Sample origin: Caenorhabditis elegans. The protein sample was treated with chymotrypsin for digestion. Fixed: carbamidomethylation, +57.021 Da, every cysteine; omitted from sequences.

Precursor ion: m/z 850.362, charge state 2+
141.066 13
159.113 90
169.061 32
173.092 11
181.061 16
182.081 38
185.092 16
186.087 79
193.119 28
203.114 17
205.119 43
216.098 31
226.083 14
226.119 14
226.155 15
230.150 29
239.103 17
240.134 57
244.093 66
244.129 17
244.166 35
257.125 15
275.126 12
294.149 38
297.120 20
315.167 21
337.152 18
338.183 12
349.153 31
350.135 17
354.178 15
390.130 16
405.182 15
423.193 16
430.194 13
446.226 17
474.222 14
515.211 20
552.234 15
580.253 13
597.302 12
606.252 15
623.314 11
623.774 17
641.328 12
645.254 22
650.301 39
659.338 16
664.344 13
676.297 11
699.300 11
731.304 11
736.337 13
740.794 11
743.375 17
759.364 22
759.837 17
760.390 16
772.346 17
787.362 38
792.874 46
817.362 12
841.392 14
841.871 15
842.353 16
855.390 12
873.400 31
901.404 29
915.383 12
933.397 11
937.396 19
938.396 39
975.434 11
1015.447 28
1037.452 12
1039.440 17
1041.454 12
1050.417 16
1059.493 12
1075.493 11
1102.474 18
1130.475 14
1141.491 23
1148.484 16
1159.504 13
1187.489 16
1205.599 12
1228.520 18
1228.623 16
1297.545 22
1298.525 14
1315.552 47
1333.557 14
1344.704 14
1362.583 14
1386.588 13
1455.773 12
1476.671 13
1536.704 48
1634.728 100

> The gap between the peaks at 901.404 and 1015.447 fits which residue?
A difference of 114.043 is observed; it matches asparagine (N), residue mass 114.043.

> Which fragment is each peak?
{"182.081": "y1", "239.103": "y2", "1050.417": "y10", "1187.489": "y11", "1386.588": "y14", "186.087": "b2", "650.301": "b7", "787.362": "b8", "901.404": "b9", "1015.447": "b10", "1102.474": "b11", "1159.504": "b12", "580.253": "b12++", "623.774": "b13++", "1333.557": "b14", "731.304": "b15++", "759.837": "b16++", "349.153": "y3-H2O", "350.135": "y3-NH3", "169.061": "b2-NH3", "297.120": "b3-NH3", "1141.491": "b12-H2O", "1228.520": "b13-H2O", "1315.552": "b14-H2O", "759.364": "a8", "257.125": "QGA internal"}

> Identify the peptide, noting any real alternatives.
GQQGAAHHNNSGSSQGY (almost certain)

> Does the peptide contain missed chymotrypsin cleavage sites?
Zero.